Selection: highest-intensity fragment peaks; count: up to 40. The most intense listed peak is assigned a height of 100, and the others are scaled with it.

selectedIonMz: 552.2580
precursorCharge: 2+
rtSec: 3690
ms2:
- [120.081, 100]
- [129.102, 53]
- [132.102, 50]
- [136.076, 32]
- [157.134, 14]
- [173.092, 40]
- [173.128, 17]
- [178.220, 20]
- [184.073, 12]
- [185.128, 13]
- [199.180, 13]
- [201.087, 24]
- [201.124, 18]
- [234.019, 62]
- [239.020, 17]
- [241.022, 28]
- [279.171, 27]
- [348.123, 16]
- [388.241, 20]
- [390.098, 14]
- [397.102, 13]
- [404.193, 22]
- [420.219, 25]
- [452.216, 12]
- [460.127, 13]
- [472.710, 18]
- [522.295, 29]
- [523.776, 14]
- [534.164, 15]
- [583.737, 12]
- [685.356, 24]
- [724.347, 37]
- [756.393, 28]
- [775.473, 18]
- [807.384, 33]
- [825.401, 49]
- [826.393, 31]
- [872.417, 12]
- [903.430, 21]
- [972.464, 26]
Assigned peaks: 132.102 is y1 +L, 279.171 is y2 +F, 522.295 is y4 +KD, 685.356 is y5 +Y, 756.393 is y6 +A, 903.430 is y7 +M(+15.99), 452.216 is y7(2+), 201.087 is b2 +AE, 348.123 is b3 +M(+15.99), 420.219 is y7-CH4SO(2+), 173.092 is a2, 120.081 is F immonium, 136.076 is Y immonium
Sequence: AEM(+15.99)AYKDFL
Estimated confidence: 99%
Alternative assignments: none found
Modifications: oxidation on M3 | Molecular formula: C50H74N10O16S | Calculated mass: 1102.5005 Da | Mass error: +0.9 ppm | Explained intensity: 41% | Cleavages seen: 6 of 8 | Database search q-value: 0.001 | Species: Homo sapiens

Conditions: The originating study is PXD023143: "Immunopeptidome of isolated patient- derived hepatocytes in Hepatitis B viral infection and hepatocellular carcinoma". Organism(s): Homo sapiens. Data were acquired on peptides that had not been treated with a protease. These are HCD spectra acquired on Orbitrap Fusion Lumos.